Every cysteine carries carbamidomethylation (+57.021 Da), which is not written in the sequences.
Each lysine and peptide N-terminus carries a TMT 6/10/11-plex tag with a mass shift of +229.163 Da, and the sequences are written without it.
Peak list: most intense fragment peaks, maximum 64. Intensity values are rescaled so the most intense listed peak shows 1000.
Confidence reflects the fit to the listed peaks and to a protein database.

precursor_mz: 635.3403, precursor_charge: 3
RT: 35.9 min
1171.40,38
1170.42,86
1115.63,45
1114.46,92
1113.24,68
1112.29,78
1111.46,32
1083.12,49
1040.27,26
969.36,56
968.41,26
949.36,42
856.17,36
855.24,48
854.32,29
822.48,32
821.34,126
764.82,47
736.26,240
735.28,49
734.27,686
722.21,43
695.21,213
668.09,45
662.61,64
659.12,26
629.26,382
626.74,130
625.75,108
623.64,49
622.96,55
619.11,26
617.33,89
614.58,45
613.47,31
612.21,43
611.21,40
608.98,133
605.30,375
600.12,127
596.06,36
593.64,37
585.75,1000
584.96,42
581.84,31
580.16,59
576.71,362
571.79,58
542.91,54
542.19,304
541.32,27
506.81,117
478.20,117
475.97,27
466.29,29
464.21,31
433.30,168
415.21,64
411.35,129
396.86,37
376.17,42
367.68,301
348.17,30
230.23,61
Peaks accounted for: 376.17 is y1 +K | 433.30 is y2 +G | 580.16 is y3 +F | 734.27 is y5 +PG | 367.68 is y5(2+) | 821.34 is y6 +S | 411.35 is y6(2+) | 949.36 is y8 +GA | 605.30 is y10(2+) +PY | 695.21 is b5 | 348.17 is b5(2+) | 478.20 is b7(2+) +PY | 506.81 is b8(2+) +G | 542.19 is b9(2+) +A | 1170.42 is b10 +S | 585.75 is b10(2+) | 662.61 is b12(2+) +PG | 736.26 is b13(2+) +F | 415.21 is y2-H2O | 576.71 is b10-H2O(2+) | 625.75 is b11-H2O(2+) or b11-NH3(2+) | 629.26 is parent-H2O(3+) | 735.28 is y5 M+1 | 822.48 is y6 M+1 | 1171.40 is b10 M+1
Leading candidate: GAHAEPYGASPGFGK (prob. 0.99)
Calculated monoisotopic mass: 1902.9994 Da | Error: -0.2 ppm | Explained intensity: 72% | From protein: Protocadherin-8 (Pcdh8, Q7TSK3) | Organism: Mus musculus

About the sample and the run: Organism: Mus musculus. Proteolytic enzyme: trypsin. Precursors were fragmented using CID. MS2 resolution: low (0.5 m/z tolerance).